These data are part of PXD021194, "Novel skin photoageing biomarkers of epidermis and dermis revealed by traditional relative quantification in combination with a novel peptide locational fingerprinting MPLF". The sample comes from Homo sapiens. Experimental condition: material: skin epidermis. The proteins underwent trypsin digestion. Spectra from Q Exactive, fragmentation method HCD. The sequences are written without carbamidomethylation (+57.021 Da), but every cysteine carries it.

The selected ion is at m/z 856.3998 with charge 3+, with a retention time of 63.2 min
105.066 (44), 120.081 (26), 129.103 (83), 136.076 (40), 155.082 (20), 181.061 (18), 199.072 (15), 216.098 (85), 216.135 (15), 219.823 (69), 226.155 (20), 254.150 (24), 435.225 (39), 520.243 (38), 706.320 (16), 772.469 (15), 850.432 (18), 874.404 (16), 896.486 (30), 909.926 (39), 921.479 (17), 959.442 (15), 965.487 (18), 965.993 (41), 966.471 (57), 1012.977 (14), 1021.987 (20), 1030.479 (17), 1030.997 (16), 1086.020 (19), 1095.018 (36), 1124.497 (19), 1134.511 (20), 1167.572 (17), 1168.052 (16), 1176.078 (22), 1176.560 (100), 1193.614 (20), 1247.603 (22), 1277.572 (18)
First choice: SQYEQLAEQNRKDAEAWFN(-17.03)EK, 0.40
Fragment assignments: 520.243 (y4), 706.320 (y5), 874.404 (y14(2+)), 909.926 (y15(2+)), 966.471 (y16(2+)), 1030.479 (y17(2+)), 1095.018 (y18(2+)), 1176.560 (y19(2+)), 216.098 (b2), 129.103 (y1-18), 959.442 (y8-18), 1021.987 (y17-17(2+)), 1086.020 (y18-18(2+)), 1168.052 (y19-17(2+)), 199.072 (b2-17), 120.081 (immonium F), 136.076 (immonium Y)